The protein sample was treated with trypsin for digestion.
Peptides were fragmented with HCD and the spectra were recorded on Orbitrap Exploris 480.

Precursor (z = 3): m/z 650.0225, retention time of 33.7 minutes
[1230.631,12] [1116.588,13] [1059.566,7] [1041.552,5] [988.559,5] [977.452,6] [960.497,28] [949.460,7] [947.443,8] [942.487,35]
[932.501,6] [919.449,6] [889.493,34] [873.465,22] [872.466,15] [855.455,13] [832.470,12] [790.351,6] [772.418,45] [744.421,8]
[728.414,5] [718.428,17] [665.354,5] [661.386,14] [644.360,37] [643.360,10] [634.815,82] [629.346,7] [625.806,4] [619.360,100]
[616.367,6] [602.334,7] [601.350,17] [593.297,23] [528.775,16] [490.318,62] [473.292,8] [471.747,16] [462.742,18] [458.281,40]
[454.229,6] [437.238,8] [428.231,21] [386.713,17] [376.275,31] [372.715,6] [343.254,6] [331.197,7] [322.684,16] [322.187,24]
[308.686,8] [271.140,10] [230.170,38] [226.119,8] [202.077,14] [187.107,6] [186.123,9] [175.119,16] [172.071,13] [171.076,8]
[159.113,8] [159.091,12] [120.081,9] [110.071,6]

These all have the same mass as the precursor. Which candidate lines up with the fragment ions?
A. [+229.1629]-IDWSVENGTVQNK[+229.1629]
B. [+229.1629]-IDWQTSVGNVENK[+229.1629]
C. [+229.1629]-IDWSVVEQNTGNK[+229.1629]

Select B ([+229.1629]-IDWQTSVGNVENK[+229.1629]). A count of matched b and y ions gives 5 for A, 16 for B and 5 for C.

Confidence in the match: 99%
Annotated peaks: Imm-W 159.091 | int(SV-CO) 159.113 | int(GN) 172.071 | int(SV) 187.107 | tag ion 230.170 | int(VGN) 271.140 | b1 343.254 | y1 376.275 | b2 458.281 | y2-NH3 473.292 | y2 490.318 | y3-H2O 601.350 | y3-NH3 602.334 | a3 616.367 | y3 619.360 | b3 644.360 | y4 718.428 | a4 744.421 | b4 772.418 | y5 832.470 | b5-H2O 855.455 | y6-NH3 872.466 | b5 873.465 | y6 889.493 | a6 932.501 | b6-H2O 942.487 | b6 960.497 | y7 988.559 | b7-H2O 1041.552 | b7 1059.566 | b8 1116.588 | b9 1230.631